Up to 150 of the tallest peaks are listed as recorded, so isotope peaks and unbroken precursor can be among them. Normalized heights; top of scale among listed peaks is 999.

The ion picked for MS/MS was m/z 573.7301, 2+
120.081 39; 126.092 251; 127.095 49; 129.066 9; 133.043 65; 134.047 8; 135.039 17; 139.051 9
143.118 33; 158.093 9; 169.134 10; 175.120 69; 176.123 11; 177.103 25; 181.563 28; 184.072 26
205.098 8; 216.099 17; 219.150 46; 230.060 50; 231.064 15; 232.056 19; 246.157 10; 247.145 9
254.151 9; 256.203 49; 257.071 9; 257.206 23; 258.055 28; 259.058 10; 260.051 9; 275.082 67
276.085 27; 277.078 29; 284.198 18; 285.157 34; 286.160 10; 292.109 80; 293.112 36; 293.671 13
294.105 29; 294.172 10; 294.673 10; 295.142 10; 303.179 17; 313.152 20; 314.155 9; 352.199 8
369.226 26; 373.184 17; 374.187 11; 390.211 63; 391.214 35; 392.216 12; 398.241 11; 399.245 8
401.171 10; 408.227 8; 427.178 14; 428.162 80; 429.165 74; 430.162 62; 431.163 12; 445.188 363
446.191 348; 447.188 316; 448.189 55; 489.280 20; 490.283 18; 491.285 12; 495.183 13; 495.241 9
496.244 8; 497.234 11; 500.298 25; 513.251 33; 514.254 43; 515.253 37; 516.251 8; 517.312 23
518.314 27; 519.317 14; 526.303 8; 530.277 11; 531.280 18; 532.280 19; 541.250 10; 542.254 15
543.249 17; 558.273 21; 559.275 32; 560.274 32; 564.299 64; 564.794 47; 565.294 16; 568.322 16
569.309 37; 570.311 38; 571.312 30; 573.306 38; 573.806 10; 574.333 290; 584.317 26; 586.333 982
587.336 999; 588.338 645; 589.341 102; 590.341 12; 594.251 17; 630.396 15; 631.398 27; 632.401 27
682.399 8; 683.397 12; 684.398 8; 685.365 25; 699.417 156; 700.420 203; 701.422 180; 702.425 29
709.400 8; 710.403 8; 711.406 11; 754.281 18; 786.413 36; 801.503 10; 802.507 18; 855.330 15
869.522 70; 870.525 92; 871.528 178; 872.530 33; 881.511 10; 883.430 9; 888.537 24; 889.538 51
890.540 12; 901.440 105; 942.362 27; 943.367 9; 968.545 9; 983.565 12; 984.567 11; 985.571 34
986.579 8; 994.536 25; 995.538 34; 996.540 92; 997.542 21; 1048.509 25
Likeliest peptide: GFSTC(cam)VC(cam)C(cam)R [90%]
Mods: carbamidomethylation on C5, carbamidomethylation on C7 and carbamidomethylation on C8; Formula: C44H71N15O15S3; Monoisotopic mass: 1145.4416 Da; Share of listed intensity explained: 4%; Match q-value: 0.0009; Species: Saccharomyces cerevisiae; Observed mass: 1145.446 Da
Ions assigned: y1 = 175.120 | imm. C(cam) = 133.043 | imm. F = 120.081 | y7 = 942.362 | a2 = 177.103 | y5 = 754.281 | y4 = 594.251 | y6 = 855.330 | y3 = 495.183 | y1 M+1 = 176.123 | y7 M+1 = 943.367 | y1-NH3 = 158.093 | imm. C(cam) M+1 = 134.047 | b2 = 205.098

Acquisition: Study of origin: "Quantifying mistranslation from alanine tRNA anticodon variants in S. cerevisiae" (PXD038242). Taxon: Saccharomyces cerevisiae. Recorded for this sample: material: cells; medium: medium lacking leucine and uracil. Digestion was done with trypsin. Acquisition: HCD on Orbitrap Eclipse.